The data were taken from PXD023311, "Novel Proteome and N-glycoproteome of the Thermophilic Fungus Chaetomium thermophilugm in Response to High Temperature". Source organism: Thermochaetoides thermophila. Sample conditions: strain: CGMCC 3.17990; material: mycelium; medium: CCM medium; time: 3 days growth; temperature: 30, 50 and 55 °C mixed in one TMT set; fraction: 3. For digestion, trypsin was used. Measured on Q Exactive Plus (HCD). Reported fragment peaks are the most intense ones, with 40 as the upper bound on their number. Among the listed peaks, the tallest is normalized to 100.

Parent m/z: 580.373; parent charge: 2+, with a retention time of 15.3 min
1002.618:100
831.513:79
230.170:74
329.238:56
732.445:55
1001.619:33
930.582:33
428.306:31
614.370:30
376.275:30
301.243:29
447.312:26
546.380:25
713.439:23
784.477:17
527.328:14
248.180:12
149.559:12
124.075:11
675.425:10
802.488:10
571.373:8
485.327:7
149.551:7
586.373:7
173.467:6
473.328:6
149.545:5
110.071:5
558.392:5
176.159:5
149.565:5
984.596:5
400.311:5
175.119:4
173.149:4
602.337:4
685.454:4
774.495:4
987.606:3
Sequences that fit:
* [TMT6plex]-VVGEVAK[TMT6plex] 0.99
Mods: a TMT 6/10/11-plex tag on the N-terminus and a TMT 6/10/11-plex tag on K7 | Formula: C47[13C]8H96N10[15N]2O14 | Calculated mass: 1158.7378 Da | Intensity explained: 63% | Cleavages seen: 6 of 6 | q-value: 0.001 | Neutral mass: 1158.731 Da | Residues whose order the peaks leave open: none
Peaks accounted for: 376.275 is y1 +K[TMT6plex], 447.312 is y2 +A, 546.380 is y3 +V, 675.425 is y4 +E, 732.445 is y5 +G, 831.513 is y6 +V, 329.238 is b1 +[TMT6plex]-V, 428.306 is b2 +V, 485.327 is b3 +G, 614.370 is b4 +E, 713.439 is b5 +V, 784.477 is b6 +A, 301.243 is a1, 400.311 is a2, 586.373 is a4, 571.373 is precursor-H2O²⁺, 230.170 is whole tag